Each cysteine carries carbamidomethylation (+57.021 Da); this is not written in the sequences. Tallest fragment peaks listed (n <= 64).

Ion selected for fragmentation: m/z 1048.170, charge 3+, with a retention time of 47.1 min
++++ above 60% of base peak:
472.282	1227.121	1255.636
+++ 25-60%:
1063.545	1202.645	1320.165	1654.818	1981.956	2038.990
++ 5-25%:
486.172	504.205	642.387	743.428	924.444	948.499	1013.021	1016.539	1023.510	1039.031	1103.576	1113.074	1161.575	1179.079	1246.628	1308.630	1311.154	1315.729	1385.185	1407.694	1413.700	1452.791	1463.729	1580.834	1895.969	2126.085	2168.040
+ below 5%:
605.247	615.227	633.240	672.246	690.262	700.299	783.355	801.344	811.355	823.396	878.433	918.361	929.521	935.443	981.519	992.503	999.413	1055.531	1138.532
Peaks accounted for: [(1255.64, "y23++"), (1227.12, "y22++"), (472.28, "y4"), (1063.55, "y19++"), (1320.17, "y24++"), (1202.65, "y11"), (1103.58, "y10"), (1452.79, "y13"), (1113.07, "y20++"), (1463.73, "y27++"), (2126.09, "y19"), (1315.73, "y12"), (1895.97, "y17"), (1580.83, "y14"), (1311.15, "y24-H2O++"), (642.39, "y6"), (948.50, "y17++"), (1246.63, "y23-H2O++"), (743.43, "y7"), (1013.02, "y18++"), (1016.54, "y9"), (929.52, "y8"), (615.23, "b6-H2O"), (999.41, "b10-H2O"), (672.25, "b7-H2O"), (633.24, "b6"), (690.26, "b7"), (918.36, "b9"), (605.25, "a6")]
Possible sequences: {"SETGEEGPMVTESDIQHIVSSWTGIPVEK": "99%"}
PTMs: none | Monoisotopic mass: 3141.4812 Da | Intensity explained: 69% | Precursor neutral mass: 3141.488 Da | Order taken from the database: S1-E2, T3-E5, P8-M9, S13-I15, G24-I25, P26-K29

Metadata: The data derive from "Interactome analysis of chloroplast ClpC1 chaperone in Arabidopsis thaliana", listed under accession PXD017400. The specimen is from Arabidopsis thaliana. Strep-Tactin XT affinity purification, SDS-PAGE, 6 gel slices per lane, in-gel trypsin digestion, nanoLC C18 100 min gradient, Q Exactive data-dependent MS/MS. The sample: material: rosette leaf, StrepTactin affinity eluate. The peptides result from digestion with trypsin. Analysis was carried out on Q Exactive.